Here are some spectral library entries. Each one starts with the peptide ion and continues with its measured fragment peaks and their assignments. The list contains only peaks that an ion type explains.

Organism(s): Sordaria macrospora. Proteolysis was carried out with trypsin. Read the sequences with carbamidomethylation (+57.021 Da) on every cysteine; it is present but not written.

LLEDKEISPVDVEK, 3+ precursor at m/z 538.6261
129.102 439 y1-H2O+
130.086 96 y1-NH3+
147.112 174 y1+
169.134 61 int. PV-CO
197.129 61 int. PV
199.180 999 a2+
215.138 50 int. LE-CO
227.175 279 b2+
243.133 60 int. LE
258.145 118 y2-H2O+
276.155 137 y2+
312.155 227 int. PVD
343.688 116 y6++
355.159 88 int. EDK-H2O
373.172 90 int. EDK
375.223 185 y3+
399.186 56 int. SPVD
411.224 104 int. PVDV
458.260 26 int. KEIS
486.254 48 int. LEDK
490.250 304 y4+
502.212 131 int. EDKE
540.264 89 int. PVDVE
589.321 157 y5+
668.362 30 y6-H2O+
685.344 81 y12-H2O++
686.371 884 y6+
694.352 53 y12++
710.371 48 b6-H2O+
728.381 252 b6+
750.885 62 y13++
755.385 46 y7-H2O+
773.403 698 y7+
841.464 61 b7+
886.486 401 y8+
928.495 33 b8+
997.520 69 y9-H2O+
1015.528 338 y9+
1258.649 28 y11+
Match confidence: 0.99

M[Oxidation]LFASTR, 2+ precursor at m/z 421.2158
74.061 405 immonium T
86.097 224 immonium L/I
112.087 16 immonium R-NH3
120.081 221 immonium F
158.092 29 y1-NH3+
175.119 121 y1+
197.129 41 b2-CH4SO+
219.113 12 int. FA
233.132 916 a2+
259.142 41 y2-NH3+
261.127 199 b2+
276.166 24 y2+
344.197 86 b3-CH4SO+
346.174 22 y3-NH3+
363.199 226 y3+
389.216 248 parent-CH4SO++
408.196 105 b3+
412.704 45 parent-NH3++
416.223 24 y4-H2O+
434.236 544 y4+
564.281 34 y5-NH3+
581.305 999 y5+
694.388 97 y6+
Match confidence: 0.99

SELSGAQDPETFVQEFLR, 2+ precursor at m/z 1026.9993
175.119 39 y1+
189.086 27 a2+
200.104 13 int. AQ
201.124 27 int. LS
216.098 28 int. SGA
217.081 158 b2+
288.202 29 y2+
312.156 24 b3-H2O+
315.130 17 int. AQD
330.164 69 b3+
344.157 23 int. SGAQ
399.188 15 b4-H2O+
417.197 34 b4+
435.272 64 y3+
456.209 27 b5-H2O+
474.220 19 b5+
517.265 24 a6+
527.246 77 b6-H2O+
545.257 53 b6+
564.312 60 y4+
655.304 14 b7-H2O+
673.312 22 b7+
692.372 124 y5+
770.326 15 b8-H2O+
788.341 43 b8+
791.439 104 y6+
938.506 103 y7+
1039.557 116 y8+
1168.599 43 y9+
1247.646 27 y10-H2O+
1248.635 34 y10-NH3+
1265.646 999 y10+
1380.679 306 y11+
1490.711 12 y12-H2O+
1491.716 85 y12-NH3+
1508.750 58 y12+
1579.784 19 y13+
1636.781 32 y14+
Match confidence: 0.99

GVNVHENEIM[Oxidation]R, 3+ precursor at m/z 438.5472
110.071 176 immonium H
129.102 999 a2+
157.097 151 b2+
175.119 57 y1+
186.124 174 int. VN-CO
214.118 24 int. VN
237.133 38 int. VH
239.114 14 int. HE-CO
258.157 47 y2-CH4SO+
267.108 42 int. HE
322.153 43 y2+
351.177 69 int. NVH
371.239 41 y3-CH4SO+
432.869 15 parent-NH3+++
435.237 32 y3+
440.718 229 y7-CH4SO++
463.709 11 y7-H2O++
464.206 17 y7-NH3++
472.717 263 y7++
480.223 18 int. NVHE
490.248 18 b5-NH3+
500.282 17 y4-CH4SO+
522.247 15 y8++
547.271 123 y9-CH4SO++
564.277 11 y4+
570.273 12 y9-H2O++
570.757 47 y9-NH3++
579.272 112 y9++
614.323 107 y5-CH4SO+
678.322 72 y5+
743.366 231 y6-CH4SO+
807.367 148 y6+
879.384 12 b8+
880.423 191 y7-CH4SO+
944.425 106 y7+
Match confidence: 0.99